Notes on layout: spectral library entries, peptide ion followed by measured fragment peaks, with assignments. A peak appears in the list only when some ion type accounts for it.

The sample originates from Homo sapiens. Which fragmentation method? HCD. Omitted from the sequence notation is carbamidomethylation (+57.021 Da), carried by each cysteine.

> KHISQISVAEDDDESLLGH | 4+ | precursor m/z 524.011
102.055 | 44 imm(E)
110.072 | 48 imm(H)
143.118 | 16 int VA-CO
156.077 | 99 y1
159.113 | 24 int SV-CO
171.113 | 9 int VA
173.092 | 14 int AE-CO
187.108 | 14 int SV
195.088 | 14 y2-H2O
201.087 | 26 int AE
213.098 | 100 y2
217.082 | 6 int ES
231.062 | 19 int DD
245.077 | 16 int ED
316.115 | 14 int AED
326.182 | 71 y3
379.245 | 14 b3
388.724 | 12 b7-H2O++
397.731 | 12 b7++
439.267 | 22 y4
447.265 | 10 b8++
473.779 | 5 b9-H2O++
475.129 | 5 int EDDD
482.781 | 11 b9++
508.285 | 5 y5-H2O
526.299 | 74 y5
547.306 | 10 b10++
594.335 | 14 b5
604.820 | 11 b11++
637.333 | 5 y6-H2O
655.343 | 17 y6
707.428 | 22 b6
719.844 | 13 b13++
770.364 | 5 y7
776.437 | 11 b7-H2O
794.452 | 19 b7
875.502 | 5 b8-H2O
893.525 | 32 b8
964.554 | 12 b9
Certainty: 99%

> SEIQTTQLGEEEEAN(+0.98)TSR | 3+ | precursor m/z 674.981
159.079 | 12 int GE-CO
175.122 | 21 y1
187.074 | 35 int GE
189.090 | 29 a2
212.106 | 12 int QT-H2O
217.085 | 61 b2
230.118 | 18 int QT
231.100 | 4 int EE-CO
241.085 | 27 int EE-H2O
242.154 | 27 int IQ
259.096 | 19 int EE
262.156 | 18 y2
300.159 | 4 int LGE
313.156 | 9 int QTT-H2O
316.118 | 11 int GEE
330.172 | 18 b3
331.168 | 9 int QTT
363.205 | 94 y3
429.206 | 5 int LGEE
458.234 | 17 b4
461.208 | 4 y4-NH3
478.234 | 76 y4
531.263 | 5 y5-H2O
541.275 | 5 b5-H2O
549.271 | 100 y5
559.278 | 12 b5
642.317 | 14 b6-H2O
660.316 | 13 y6-H2O
678.314 | 66 y6
770.376 | 5 b7-H2O
788.388 | 12 b7
807.361 | 56 y7
883.474 | 5 b8-H2O
918.393 | 16 y8-H2O
936.402 | 35 y8
1065.445 | 14 y9
1104.455 | 8 y10-H2O
1122.470 | 36 y10
1235.561 | 10 y11
Certainty: 99%

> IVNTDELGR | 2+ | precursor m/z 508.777
175.120 | 4 y1
185.166 | 64 a2
213.161 | 21 b2
214.121 | 3 int VN
216.100 | 3 int NT
232.141 | 3 y2
327.205 | 3 b3
345.227 | 7 y3
393.693 | 5 y7-H2O++
394.187 | 3 y7-NH3++
443.230 | 2 y8-H2O++
460.172 | 2 int NTDE
474.270 | 14 y4
589.298 | 14 y5
672.338 | 2 y6-H2O
690.348 | 22 y6
786.380 | 9 y7-H2O
787.366 | 17 y7-NH3
804.394 | 100 y7
886.438 | 4 y8-NH3
903.459 | 17 y8
Certainty: 99%

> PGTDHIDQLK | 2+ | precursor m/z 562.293
101.071 | 8 imm(Q)
110.072 | 16 imm(H)
127.087 | 13 a2
129.103 | 69 y1-H2O
130.087 | 58 y1-NH3
147.113 | 94 y1
155.082 | 46 b2
242.187 | 8 y2-H2O
244.094 | 7 int DQ
256.129 | 25 b3
260.197 | 37 y2
353.146 | 11 b4-H2O
357.177 | 9 int IDQ
366.178 | 11 int DHI
368.667 | 10 b7++
370.246 | 23 y3-H2O
371.157 | 76 b4
371.226 | 28 y3-NH3
377.217 | 18 y6++
388.256 | 38 y3
423.689 | 10 b8-H2O++
432.696 | 51 b8++
434.731 | 9 y7++
476.249 | 23 y8-H2O++
480.223 | 18 a5
485.254 | 32 y8++
489.237 | 6 b9++
490.200 | 7 b5-H2O
494.236 | 7 int HIDQ
503.283 | 54 y4
504.759 | 14 y9-H2O++
508.216 | 44 b5
513.765 | 82 y9++
553.286 | 100 parent-H2O++
593.305 | 11 a6
616.367 | 43 y5
621.300 | 33 b6
718.315 | 18 b7-H2O
736.325 | 62 b7
753.430 | 79 y6
846.369 | 12 b8-H2O
864.385 | 69 b8
868.452 | 31 y7
949.475 | 14 a9
959.463 | 8 b9-H2O
969.499 | 25 y8
977.470 | 50 b9
1008.517 | 7 y9-H2O
1026.523 | 54 y9
Certainty: 99%

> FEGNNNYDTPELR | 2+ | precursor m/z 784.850
102.056 | 8 imm(E)
112.088 | 3 imm(R-NH3)
120.081 | 100 imm(F)
136.076 | 15 imm(Y)
171.113 | 14 int TP-CO
172.072 | 7 int GN
175.119 | 41 y1
199.108 | 10 int TP
227.103 | 11 int PE
229.093 | 7 int NN
249.123 | 51 a2
271.175 | 3 y2-NH3
277.118 | 27 b2
288.203 | 49 y2
334.141 | 6 b3
417.247 | 6 y3
497.271 | 12 y4-NH3
514.299 | 80 y4
615.346 | 79 y5
712.366 | 13 y6-H2O
730.374 | 46 y6
893.437 | 27 y7
990.455 | 6 y8-NH3
1007.484 | 21 y8
1121.517 | 11 y9
1275.551 | 6 y11-NH3
1292.585 | 15 y11
Certainty: 99%

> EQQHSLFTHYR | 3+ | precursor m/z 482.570
110.072 | 67 imm(H)
120.082 | 82 imm(F)
136.077 | 7 imm(Y)
175.120 | 47 y1
221.104 | 20 int TH-H2O
225.099 | 17 int HS
238.125 | 39 y3++
239.114 | 17 int TH
240.099 | 37 b2-H2O
288.649 | 18 y4++
301.131 | 9 int HY
321.158 | 10 y2-NH3
338.184 | 80 y2
362.184 | 13 y5++
368.159 | 8 b3-H2O
458.217 | 10 y3-NH3
462.244 | 11 y7++
475.244 | 89 y3
476.568 | 13 parent-H2O+++
505.218 | 19 b4-H2O
521.769 | 19 y8-H2O++
530.772 | 12 y8++
558.284 | 10 y4-H2O
576.292 | 100 y4
585.797 | 9 y9-H2O++
586.292 | 11 y9-NH3++
592.250 | 45 b5-H2O
705.339 | 39 b6-H2O
723.360 | 77 y5
836.448 | 21 y6
852.404 | 9 b7-H2O
905.466 | 7 y7-H2O
923.477 | 41 y7
Certainty: 99%